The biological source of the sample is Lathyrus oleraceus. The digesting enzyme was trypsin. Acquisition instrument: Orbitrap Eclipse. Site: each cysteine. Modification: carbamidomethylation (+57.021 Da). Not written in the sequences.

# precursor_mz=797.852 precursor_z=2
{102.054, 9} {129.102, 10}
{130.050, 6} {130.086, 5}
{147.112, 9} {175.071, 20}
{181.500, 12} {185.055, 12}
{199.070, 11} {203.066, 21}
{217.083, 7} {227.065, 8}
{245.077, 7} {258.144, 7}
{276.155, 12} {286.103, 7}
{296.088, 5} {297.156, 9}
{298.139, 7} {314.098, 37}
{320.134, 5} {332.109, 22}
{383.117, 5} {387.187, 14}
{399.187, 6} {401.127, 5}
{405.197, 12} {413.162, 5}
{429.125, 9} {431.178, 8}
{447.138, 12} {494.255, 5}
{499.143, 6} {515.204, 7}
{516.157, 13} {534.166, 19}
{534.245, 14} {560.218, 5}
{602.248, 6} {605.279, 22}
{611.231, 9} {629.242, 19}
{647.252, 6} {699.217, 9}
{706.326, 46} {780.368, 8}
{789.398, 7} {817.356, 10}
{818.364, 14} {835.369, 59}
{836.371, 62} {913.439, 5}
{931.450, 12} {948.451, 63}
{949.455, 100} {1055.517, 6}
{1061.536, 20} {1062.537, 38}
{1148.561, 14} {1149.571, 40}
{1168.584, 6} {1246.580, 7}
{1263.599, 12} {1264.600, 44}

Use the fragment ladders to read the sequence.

The precursor, m/z 797.852 with charge state 2+, has neutral mass 1593.689 Da.

y series from the C-terminal end, starting value H2O + H+ (19.018):
y1 147.112: +128.094 = K
y2 276.155: +129.043 = E
y3 405.197: +129.042 = E
y4 534.245: +129.048 = E
y5 605.279: +71.034 = A
y6 706.326: +101.047 = T
y7 835.369: +129.043 = E
y8 948.451: +113.082 = L/I
y9 1061.536: +113.085 = L/I
y10 1148.561: +87.025 = S
y11 1263.599: +115.038 = D
Step from the final y ion to the whole peptide (MH+): 331.10 = residues left unassigned

b series, reading in from the N-terminus, initial value a proton (1.007):
b2 203.066: +202.059 = a gap, perhaps A + M, or D + S
b3 332.109: +129.043 = E
b4 447.138: +115.029 = D
b5 534.166: +87.028 = S
b6 647.252: +113.086 = L/I

Reading, N- to C-terminus: [202.059]EDSLLETAEEEK (unresolved stretches are given as masses). Leu and Ile weigh the same, so both are written L.

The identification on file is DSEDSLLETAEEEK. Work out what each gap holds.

202.059 = DS (calculated 202.059)
Peptide mass: 1593.689 Da (calculated).

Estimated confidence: confident, 99%
Peaks accounted for:
mz,ion
147.112,y(1)
276.155,y(2)
405.197,y(3)
534.245,y(4)
605.279,y(5)
706.326,y(6)
835.369,y(7)
948.451,y(8)
1061.536,y(9)
1148.561,y(10)
1263.599,y(11)
203.066,b(2)
332.109,b(3)
447.138,b(4)
534.166,b(5)
647.252,b(6)
129.102,y(1)-H2O
130.086,y(1)-NH3
258.144,y(2)-H2O
387.187,y(3)-H2O
817.356,y(7)-H2O
1246.580,y(11)-NH3
185.055,b(2)-H2O
314.098,b(3)-H2O
429.125,b(4)-H2O
516.157,b(5)-H2O
629.242,b(6)-H2O
175.071,a(2)
199.070,int SE-H2O
217.083,int SE
227.065,int ED-H2O
245.077,int ED
431.178,int ETAE
102.054,imm. E
836.371,y(7) isotope